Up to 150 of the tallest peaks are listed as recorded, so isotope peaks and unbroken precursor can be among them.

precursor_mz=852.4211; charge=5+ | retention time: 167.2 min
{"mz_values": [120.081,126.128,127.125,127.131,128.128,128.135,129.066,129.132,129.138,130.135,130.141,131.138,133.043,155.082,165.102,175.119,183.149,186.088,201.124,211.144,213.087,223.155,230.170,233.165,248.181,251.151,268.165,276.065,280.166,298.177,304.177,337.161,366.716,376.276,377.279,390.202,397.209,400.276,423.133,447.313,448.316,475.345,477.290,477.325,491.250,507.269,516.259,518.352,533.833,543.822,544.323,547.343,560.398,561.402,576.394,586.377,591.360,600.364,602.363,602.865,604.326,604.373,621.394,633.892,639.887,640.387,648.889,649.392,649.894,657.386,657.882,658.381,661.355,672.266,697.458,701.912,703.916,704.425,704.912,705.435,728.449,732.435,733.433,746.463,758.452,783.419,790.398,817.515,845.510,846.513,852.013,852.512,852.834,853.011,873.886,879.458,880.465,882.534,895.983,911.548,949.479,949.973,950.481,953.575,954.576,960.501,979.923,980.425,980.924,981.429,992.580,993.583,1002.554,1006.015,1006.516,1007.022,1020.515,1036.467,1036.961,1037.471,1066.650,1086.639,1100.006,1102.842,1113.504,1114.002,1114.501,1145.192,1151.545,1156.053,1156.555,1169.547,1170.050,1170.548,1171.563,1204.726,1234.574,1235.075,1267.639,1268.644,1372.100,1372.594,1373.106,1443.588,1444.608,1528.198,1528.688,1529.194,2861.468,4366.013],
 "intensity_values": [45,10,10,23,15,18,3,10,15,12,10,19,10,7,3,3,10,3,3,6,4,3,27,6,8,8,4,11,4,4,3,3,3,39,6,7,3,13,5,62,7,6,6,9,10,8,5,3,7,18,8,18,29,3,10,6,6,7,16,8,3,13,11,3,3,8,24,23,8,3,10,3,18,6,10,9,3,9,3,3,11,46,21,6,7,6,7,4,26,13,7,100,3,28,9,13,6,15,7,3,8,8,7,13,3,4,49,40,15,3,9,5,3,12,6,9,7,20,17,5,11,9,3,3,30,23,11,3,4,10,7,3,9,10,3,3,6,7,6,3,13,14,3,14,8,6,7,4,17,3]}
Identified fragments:
m/z 376.276: y1 +K[TMT6plex]
m/z 447.313: y2 +A
m/z 560.398: y3 +L
m/z 697.458: y4 +H
m/z 882.534: y6 +GQ
m/z 953.575: y7 +A
m/z 477.290: y7^2+
m/z 1066.650: y8 +L
m/z 533.833: y8^2+
m/z 602.363: y9^2+ +H
m/z 701.912: y11^2+ +AQ
m/z 758.452: y12^2+ +L
m/z 895.983: y14^2+ +C[Carbamidomethyl]D
m/z 960.501: y15^2+ +E
m/z 390.202: b1 +[TMT6plex]-C[Carbamidomethyl]
m/z 491.250: b2 +T
m/z 604.326: b3 +L
m/z 661.355: b4 +G
m/z 879.458: b6 +AF
m/z 1443.588: b10
m/z 873.886: b12^2+ +FR
m/z 979.923: b14^2+ +PD
m/z 1036.467: b15^2+ +L
m/z 1113.504: b17^2+ +PG
m/z 1170.050: b18^2+ +L
m/z 1234.574: b19^2+ +E
m/z 1372.100: b21^2+ +C[Carbamidomethyl]D
m/z 1528.198: b24^2+ +LAQ
m/z 1145.192: b28^3+
m/z 657.882: y10-NH3^2+
m/z 129.066: internal GA
m/z 155.082: internal PG
m/z 183.149: internal LP-CO
m/z 186.088: internal GQ
m/z 211.144: internal LP
m/z 213.087: internal PD
m/z 223.155: internal HL-CO
m/z 251.151: internal HL
m/z 268.165: internal LPG
m/z 276.065: internal C[Carbamidomethyl]D
m/z 304.177: internal FR
m/z 337.161: internal AQH
m/z 397.209: internal PGLE
m/z 423.133: internal C[Carbamidomethyl]DF
m/z 516.259: internal DFRP
m/z 672.266: internal PGLEC[Carbamidomethyl]D
m/z 120.081: imm(F)
m/z 133.043: imm(C(cam))
m/z 230.170: whole tag
m/z 126.128: reporter
m/z 127.125: reporter
m/z 127.131: reporter
m/z 128.128: reporter
m/z 128.135: reporter
m/z 129.132: reporter
m/z 129.138: reporter
m/z 130.135: reporter
m/z 130.141: reporter
m/z 131.138: reporter
m/z 377.279: y1 isotope
m/z 448.316: y2 isotope
m/z 561.402: y3 isotope
m/z 602.865: y9^2+ isotope
m/z 658.381: y10-NH3^2+ isotope
m/z 880.465: b6 isotope
m/z 954.576: y7 isotope
m/z 980.425: b14^2+ isotope
m/z 980.924: b14^2+ 2nd isotope
m/z 981.429: b14^2+ 3rd isotope
m/z 1036.961: b15^2+ isotope
m/z 1037.471: b15^2+ 2nd isotope
m/z 1114.002: b17^2+ isotope
m/z 1114.501: b17^2+ 2nd isotope
m/z 1170.548: b18^2+ isotope
m/z 1235.075: b19^2+ isotope
m/z 1372.594: b21^2+ isotope
m/z 1373.106: b21^2+ 2nd isotope
m/z 1528.688: b24^2+ isotope
m/z 1529.194: b24^2+ 2nd isotope
Best candidate: [TMT6plex]-C[Carbamidomethyl]TLGAFC[Carbamidomethyl]EC[Carbamidomethyl]DFRPDLPGLEC[Carbamidomethyl]DLAQHLAGQHLAK[TMT6plex]
P(correct): 99%
Next best: n/a
Mods: a TMT 6/10/11-plex tag on the N-terminus, carbamidomethylation on C1, carbamidomethylation on C7, carbamidomethylation on C9, carbamidomethylation on C20 and a TMT 6/10/11-plex tag on K33; Formula: C178[13C]8H291N49[15N]2O55S4; Explained intensity: 58%; Bonds covered: 23 of 32; Organism: Homo sapiens; Precursor neutral mass: 4257.069 Da; Residues whose order the peaks leave open: A5-F6, C7-D10, F11-R12, P13-D14, P16-G17, C20-D21, A23-Q24

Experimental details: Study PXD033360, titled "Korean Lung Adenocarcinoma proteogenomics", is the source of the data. The sample derives from Homo sapiens. Experimental condition: material: lung tissue; clinical group: never-smoker lung adenocarcinoma without EGFR or ALK alteration; extract: tryptic peptides, high-pH reversed-phase fraction, global proteome; fraction: 18. Digest: trypsin. Fragmentation: HCD; instrument: Q Exactive.